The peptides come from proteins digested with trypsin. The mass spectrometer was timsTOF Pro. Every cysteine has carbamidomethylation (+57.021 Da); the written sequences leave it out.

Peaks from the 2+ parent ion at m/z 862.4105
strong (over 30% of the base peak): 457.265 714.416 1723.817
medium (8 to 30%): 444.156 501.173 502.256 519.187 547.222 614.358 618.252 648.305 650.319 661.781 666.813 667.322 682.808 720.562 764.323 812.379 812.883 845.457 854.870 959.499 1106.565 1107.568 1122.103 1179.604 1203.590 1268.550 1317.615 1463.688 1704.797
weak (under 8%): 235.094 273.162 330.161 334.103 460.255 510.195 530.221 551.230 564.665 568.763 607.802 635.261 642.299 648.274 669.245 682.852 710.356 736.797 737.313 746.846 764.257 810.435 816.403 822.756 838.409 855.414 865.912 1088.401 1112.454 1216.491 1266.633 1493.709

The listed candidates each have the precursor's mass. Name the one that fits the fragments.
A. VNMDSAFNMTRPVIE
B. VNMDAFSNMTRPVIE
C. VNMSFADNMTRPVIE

Option A. Series b and y, matched ions: 10 for A, 7 for B and 7 for C.

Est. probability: 0.99
Marked peaks: {"parent": 1723.817, "y(4)": 457.265, "y(6)": 714.416, "b(13)": 1463.688, "b(6)": 618.252, "y(9) M+1": 1107.568, "y(9)": 1106.565, "y(8)": 959.499, "y(7)": 845.457, "b(5)": 547.222, "y(14)²⁺": 812.883, "b(12)²⁺": 682.808, "y(13)-H2O²⁺": 746.846}